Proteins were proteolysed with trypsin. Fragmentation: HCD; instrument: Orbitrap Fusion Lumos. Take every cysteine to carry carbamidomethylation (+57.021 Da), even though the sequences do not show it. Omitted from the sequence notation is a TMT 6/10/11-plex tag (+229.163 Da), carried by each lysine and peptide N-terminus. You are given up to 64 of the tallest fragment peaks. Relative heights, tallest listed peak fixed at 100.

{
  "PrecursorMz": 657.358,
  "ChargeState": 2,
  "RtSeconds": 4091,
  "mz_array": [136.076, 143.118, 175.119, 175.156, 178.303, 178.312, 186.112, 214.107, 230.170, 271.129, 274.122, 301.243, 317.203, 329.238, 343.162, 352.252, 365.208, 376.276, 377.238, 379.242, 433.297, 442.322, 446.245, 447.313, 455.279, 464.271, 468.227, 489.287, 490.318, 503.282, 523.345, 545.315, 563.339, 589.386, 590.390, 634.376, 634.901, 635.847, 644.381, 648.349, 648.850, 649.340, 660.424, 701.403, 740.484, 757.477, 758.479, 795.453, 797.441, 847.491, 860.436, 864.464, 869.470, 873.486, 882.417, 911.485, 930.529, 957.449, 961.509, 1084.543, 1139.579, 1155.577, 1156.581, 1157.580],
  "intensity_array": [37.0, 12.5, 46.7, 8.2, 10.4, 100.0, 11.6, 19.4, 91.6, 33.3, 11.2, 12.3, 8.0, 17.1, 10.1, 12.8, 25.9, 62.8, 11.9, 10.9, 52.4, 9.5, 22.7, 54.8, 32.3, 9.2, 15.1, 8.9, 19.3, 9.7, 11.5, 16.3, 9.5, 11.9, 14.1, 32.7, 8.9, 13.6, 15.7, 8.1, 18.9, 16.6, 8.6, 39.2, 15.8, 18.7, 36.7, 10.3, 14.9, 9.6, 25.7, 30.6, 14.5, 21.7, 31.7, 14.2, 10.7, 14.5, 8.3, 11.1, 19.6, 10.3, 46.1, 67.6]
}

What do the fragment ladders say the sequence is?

The precursor ion at m/z 657.358 carries charge 2+, so its neutral mass is 1312.701 Da.

b ions, from the N-terminus, starting at a proton (1.007):
b1 377.238: +376.231 = F with the terminal +229.16
b2 464.271: +87.033 = S
b3 563.339: +99.068 = V
b4 634.376: +71.037 = A
b5 797.441: +163.065 = Y
b6 911.485: +114.044 = N
Delta (MH+ - H2O - last b): 384.21 = an unassigned stretch

Together the steps give FSVAYN<gap 384.21>, with each open stretch written as its mass.

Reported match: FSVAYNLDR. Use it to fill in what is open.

Gap 384.21 -> LDR (384.212)
The peptide's calculated mass is 1312.698 Da.

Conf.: high, 99%
Peak assignments: immonium Y at 136.08, y(1) at 175.12, tag ion at 230.17, b(1) at 377.24, b(2) at 464.27, b(3) at 563.34, b(4) at 634.38, parent-H2O++ at 648.35, b(5) at 797.44, b(6) at 911.49